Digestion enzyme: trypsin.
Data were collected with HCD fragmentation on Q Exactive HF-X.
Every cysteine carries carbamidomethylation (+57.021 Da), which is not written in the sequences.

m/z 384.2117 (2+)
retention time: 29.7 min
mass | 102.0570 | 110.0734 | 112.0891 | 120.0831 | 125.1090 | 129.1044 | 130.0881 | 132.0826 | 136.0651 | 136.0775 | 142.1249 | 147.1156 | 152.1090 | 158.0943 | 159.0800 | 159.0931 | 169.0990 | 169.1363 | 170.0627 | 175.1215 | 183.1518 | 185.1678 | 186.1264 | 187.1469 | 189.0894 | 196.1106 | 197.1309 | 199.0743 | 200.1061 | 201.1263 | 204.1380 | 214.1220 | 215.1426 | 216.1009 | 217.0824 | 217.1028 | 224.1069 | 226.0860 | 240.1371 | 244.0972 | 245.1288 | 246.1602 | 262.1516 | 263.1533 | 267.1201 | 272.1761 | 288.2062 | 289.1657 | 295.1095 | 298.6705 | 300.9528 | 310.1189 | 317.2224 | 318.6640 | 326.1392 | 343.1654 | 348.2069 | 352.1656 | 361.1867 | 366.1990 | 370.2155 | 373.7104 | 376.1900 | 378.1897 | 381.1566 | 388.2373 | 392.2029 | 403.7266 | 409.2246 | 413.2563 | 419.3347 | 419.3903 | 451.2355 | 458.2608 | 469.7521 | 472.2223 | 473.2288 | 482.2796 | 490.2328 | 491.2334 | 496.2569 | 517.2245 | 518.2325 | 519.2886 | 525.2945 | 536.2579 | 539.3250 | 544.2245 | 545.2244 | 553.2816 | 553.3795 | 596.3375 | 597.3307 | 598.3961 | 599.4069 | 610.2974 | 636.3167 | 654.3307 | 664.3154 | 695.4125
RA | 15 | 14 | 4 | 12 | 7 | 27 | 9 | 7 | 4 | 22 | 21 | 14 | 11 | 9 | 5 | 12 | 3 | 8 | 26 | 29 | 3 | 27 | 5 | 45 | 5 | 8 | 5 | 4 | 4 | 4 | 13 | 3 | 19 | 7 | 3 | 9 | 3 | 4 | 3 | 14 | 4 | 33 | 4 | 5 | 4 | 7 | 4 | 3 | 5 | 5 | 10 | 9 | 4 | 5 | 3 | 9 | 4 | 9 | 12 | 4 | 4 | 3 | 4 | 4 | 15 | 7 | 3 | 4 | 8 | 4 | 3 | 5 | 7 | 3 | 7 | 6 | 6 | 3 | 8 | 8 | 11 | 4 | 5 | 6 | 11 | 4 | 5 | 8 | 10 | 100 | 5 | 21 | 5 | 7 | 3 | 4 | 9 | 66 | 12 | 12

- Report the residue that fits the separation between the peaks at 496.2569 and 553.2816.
  The gap equals 57.0247 and corresponds to glycine (G), which has a residue mass of 57.0215.

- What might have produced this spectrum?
  LTGSFSR
Est. probability: 99%

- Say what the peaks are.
  Imm-R-NH3 112.0891, Imm-F 120.0831, y1-NH3 158.0943, y1 175.1215, a2 187.1469, b2-H2O 197.1309, b2 215.1426, y2-NH3 245.1288, y2 262.1516, y6-H2O^2 318.6640, y3-NH3 392.2029, y3 409.2246, y4 496.2569, y5-NH3 536.2579, y5 553.2816, y6-H2O 636.3167, y6 654.3307